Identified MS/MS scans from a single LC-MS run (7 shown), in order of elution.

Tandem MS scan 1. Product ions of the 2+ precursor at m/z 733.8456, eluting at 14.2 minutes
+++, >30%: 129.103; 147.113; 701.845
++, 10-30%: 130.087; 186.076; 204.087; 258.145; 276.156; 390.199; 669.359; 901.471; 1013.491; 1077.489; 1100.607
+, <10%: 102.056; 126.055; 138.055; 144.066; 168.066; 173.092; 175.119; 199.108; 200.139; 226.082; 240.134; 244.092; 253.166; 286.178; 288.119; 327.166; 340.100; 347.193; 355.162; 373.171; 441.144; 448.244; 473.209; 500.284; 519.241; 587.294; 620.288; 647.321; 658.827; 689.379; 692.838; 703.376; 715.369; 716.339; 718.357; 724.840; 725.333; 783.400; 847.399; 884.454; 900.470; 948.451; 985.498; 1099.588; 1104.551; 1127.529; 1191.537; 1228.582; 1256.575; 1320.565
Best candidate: IRTEM(+15.99)AETENEK
Est. probability: 99%
Peak annotations: y1 = 147.11, y2 = 276.16, y3 = 390.20, y4 = 519.24, y5 = 620.29, b4 = 500.28, b5 = 647.32, b6 = 718.36, b7 = 847.40, b8 = 948.45, b9 = 1077.49, b10 = 1191.54, b11 = 1320.57, y1-H2O = 129.10, y1-NH3 = 130.09, y2-H2O = 258.15, y3-NH3 = 373.17, b2-NH3 = 253.17, b7-CH4SO = 783.40, b8-CH4SO = 884.45, b9-CH4SO = 1013.49, b10-CH4SO = 1127.53, b11-CH4SO = 1256.58, precursor-CH4SO++ = 701.85, precursor-H2O++ = 724.84, precursor-NH3++ = 725.33, imm. E = 102.06

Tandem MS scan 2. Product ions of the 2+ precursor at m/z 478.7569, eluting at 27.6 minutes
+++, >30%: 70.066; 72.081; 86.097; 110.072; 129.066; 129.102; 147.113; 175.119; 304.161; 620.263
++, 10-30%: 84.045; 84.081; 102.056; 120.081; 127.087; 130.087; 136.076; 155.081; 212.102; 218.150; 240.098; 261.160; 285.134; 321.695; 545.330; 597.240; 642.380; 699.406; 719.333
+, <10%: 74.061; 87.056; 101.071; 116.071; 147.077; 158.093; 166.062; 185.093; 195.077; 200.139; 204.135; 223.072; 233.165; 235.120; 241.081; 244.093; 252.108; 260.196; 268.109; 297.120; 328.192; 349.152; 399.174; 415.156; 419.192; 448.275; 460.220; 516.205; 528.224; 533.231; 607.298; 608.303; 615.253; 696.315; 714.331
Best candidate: EQGPPSTIK
Est. probability: 99%
Peak annotations: y1 = 147.11, y2 = 260.20, y4 = 448.28, y5 = 545.33, y6 = 642.38, y6++ = 321.70, y7 = 699.41, y1-H2O = 129.10, y1-NH3 = 130.09, b2-H2O = 240.10, b2-NH3 = 241.08, b3-H2O = 297.12, a1 = 102.06, imm. P = 70.07, imm. T = 74.06, imm. E-H2O = 84.05, imm. K-NH3 = 84.08, imm. L/I = 86.10, imm. Q = 101.07

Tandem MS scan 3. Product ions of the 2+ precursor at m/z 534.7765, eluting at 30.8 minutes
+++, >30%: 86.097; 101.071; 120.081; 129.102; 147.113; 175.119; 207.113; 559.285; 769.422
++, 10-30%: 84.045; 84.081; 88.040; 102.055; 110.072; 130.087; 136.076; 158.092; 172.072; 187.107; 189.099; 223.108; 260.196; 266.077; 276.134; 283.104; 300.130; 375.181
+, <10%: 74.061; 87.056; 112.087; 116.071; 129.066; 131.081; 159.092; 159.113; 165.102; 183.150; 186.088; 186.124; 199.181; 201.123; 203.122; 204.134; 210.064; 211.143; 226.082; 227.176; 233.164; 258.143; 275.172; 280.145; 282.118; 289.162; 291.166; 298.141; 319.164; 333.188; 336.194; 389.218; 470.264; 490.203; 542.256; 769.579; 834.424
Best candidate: NGQPLPEASR
Est. probability: 95%
Peak annotations: y1 = 175.12, y3 = 333.19, y5 = 559.29, y5++ = 280.15, y7 = 769.42, b2 = 172.07, b3 = 300.13, y1-NH3 = 158.09, y5-NH3 = 542.26, b3-H2O = 282.12, b3-NH3 = 283.10, a1 = 87.06, int PEA = 298.14, imm. E-H2O = 84.05, imm. L/I = 86.10, imm. Q = 101.07, imm. E = 102.06, imm. R-NH3 = 112.09

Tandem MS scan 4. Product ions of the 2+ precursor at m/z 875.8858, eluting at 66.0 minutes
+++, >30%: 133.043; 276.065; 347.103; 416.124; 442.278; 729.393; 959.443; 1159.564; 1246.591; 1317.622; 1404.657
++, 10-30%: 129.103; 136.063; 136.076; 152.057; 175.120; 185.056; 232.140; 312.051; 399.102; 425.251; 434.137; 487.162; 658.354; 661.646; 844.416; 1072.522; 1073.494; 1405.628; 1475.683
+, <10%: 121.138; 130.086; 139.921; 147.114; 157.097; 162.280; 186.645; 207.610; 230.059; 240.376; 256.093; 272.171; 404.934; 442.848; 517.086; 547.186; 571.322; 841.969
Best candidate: C(+57.02)DASASSIDDASEPIGR
Est. probability: 99%
Peak annotations: y1 = 175.12, y2 = 232.14, y4 = 442.28, y5 = 571.32, y6 = 658.35, y7 = 729.39, y8 = 844.42, y9 = 959.44, y10 = 1072.52, y11 = 1159.56, y12 = 1246.59, y13 = 1317.62, y14 = 1404.66, y15 = 1475.68, b2 = 276.07, b3 = 347.10, b4 = 434.14, y4-NH3 = 425.25, b4-H2O = 416.12, b5-H2O = 487.16, a1 = 133.04

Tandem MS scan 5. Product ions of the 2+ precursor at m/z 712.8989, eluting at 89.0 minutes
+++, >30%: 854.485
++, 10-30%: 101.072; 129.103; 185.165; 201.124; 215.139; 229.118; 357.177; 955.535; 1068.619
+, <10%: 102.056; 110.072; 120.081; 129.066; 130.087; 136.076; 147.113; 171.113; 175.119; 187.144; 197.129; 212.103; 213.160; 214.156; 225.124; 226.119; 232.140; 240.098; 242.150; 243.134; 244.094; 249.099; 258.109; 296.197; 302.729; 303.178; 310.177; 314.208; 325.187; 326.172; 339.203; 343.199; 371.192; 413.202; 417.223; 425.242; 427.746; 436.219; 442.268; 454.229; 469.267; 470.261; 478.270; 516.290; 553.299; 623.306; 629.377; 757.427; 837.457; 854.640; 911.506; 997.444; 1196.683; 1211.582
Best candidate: VEQLTPQLVNAGR
Est. probability: 99%
Peak annotations: y1 = 175.12, y2 = 232.14, y3 = 303.18, y4 = 417.22, y5 = 516.29, y6 = 629.38, y7 = 757.43, y8 = 854.49, y8++ = 427.75, y9 = 955.54, y9++ = 478.27, y10 = 1068.62, y11 = 1196.68, b2 = 229.12, b3 = 357.18, b4 = 470.26, y8-NH3 = 837.46, y9-H2O++ = 469.27, b5-H2O = 553.30, a2 = 201.12, a4 = 442.27, int AG = 129.07, int LV-CO = 185.17, int LT-CO = 187.14, int LT-H2O = 197.13, int LV = 213.16, int QL-CO = 214.16, int LT = 215.14, int PQ = 226.12, int EQ-H2O = 240.10, int QL = 242.15, int EQ = 258.11, int QLT-H2O = 325.19, int PQL = 339.20, int QLT = 343.20, int EQL = 371.19, imm. Q = 101.07, imm. E = 102.06

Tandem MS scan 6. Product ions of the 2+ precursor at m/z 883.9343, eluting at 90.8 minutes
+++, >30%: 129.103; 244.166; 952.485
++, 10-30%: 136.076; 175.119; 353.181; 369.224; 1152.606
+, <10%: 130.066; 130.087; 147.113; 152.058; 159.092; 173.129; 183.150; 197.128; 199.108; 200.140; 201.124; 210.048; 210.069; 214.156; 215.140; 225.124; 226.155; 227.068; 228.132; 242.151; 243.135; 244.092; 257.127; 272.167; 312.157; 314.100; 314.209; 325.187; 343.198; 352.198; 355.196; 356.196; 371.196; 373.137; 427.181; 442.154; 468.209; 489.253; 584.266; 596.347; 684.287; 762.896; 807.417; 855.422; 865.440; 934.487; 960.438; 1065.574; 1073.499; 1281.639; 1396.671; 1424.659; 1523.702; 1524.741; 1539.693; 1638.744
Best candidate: ELQDESIPGSDNIPPR
Est. probability: 99%
Peak annotations: y1 = 175.12, y2 = 272.17, y3 = 369.22, y5 = 596.35, y8 = 855.42, y9 = 952.49, y10 = 1065.57, y11 = 1152.61, y12 = 1281.64, y13 = 1396.67, y14 = 1524.74, b2 = 243.14, b3 = 371.20, y3-NH3 = 352.20, y9-H2O = 934.49, b2-H2O = 225.12, b3-H2O = 353.18, b4-H2O = 468.21, b6-H2O = 684.29, a2 = 215.14, a3 = 343.20, int SI-CO = 173.13, int NI-CO = 200.14, int SI = 201.12, int LQ-CO = 214.16, int NI = 228.13, int LQ = 242.15, int QD = 244.09, int NIP = 325.19, int SIPG = 355.20, int QDE = 373.14, int PGSDNI = 584.27

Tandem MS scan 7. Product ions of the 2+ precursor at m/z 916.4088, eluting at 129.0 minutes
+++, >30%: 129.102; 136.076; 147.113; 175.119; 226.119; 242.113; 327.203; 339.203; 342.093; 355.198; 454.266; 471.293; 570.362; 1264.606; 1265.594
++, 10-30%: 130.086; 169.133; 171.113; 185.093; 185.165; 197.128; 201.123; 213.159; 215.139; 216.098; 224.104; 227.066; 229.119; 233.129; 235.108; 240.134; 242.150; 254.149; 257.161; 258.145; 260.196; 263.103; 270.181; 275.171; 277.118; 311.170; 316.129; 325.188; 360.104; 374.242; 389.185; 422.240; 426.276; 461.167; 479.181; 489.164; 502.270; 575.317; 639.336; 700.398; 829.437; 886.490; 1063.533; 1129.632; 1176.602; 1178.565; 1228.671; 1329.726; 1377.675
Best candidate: EDDFFDSFETQPVQK
Est. probability: 99%
Peak annotations: y1 = 147.11, y2 = 275.17, y3 = 374.24, y4 = 471.29, y6 = 700.40, y7 = 829.44, y9 = 1063.53, y10 = 1178.57, b3 = 360.10, y1-H2O = 129.10, y1-NH3 = 130.09, y2-H2O = 257.16, y2-NH3 = 258.15, y4-NH3 = 454.27, b2-H2O = 227.07, b3-H2O = 342.09, b4-H2O = 489.16, int QPV = 325.19

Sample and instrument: The study covers Caenorhabditis elegans and Homo sapiens. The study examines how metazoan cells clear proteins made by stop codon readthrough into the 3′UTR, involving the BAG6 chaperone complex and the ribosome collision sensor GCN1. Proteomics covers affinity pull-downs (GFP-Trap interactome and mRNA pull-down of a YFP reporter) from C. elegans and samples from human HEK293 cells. The proteins underwent trypsin digestion. Instrument: Q Exactive HF; fragmentation: HCD.